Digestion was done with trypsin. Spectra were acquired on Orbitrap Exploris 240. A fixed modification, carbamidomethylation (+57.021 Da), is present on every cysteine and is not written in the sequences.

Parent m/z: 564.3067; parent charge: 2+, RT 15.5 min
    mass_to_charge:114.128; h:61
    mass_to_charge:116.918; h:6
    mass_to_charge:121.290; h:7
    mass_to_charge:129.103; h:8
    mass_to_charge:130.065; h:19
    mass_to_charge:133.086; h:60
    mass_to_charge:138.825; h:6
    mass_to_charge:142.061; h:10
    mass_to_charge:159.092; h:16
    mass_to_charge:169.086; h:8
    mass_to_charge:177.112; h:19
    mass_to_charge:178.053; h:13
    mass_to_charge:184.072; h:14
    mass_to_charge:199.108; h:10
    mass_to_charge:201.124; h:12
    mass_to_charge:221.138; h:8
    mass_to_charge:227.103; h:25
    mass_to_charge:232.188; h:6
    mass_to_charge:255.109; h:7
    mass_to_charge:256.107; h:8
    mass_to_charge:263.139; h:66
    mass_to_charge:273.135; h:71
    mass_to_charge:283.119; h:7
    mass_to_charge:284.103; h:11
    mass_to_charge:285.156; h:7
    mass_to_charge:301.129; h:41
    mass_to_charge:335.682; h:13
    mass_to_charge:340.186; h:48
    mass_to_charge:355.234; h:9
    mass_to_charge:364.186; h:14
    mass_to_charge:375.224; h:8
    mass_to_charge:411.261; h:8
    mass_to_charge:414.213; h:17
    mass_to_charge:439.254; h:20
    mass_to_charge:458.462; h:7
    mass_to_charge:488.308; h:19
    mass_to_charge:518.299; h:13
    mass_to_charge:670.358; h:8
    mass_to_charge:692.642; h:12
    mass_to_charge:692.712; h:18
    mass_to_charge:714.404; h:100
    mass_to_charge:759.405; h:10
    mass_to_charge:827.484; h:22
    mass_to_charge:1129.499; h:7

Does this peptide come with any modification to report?
No modifications to list.

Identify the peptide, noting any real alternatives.
NWIPELVEK
Confidence: 0.95

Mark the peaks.
y1-H2O = 129.10; imm W = 159.09; a2 = 273.14; b2-H2O = 283.12; b2-NH3 = 284.10; b2 = 301.13; int. IPE = 340.19; y3 = 375.22; b3 = 414.21; int. PELV = 439.25; y4 = 488.31; y6 = 714.40; y7 = 827.48

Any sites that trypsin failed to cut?
No.

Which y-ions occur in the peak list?
y3, y4, y6 and y7.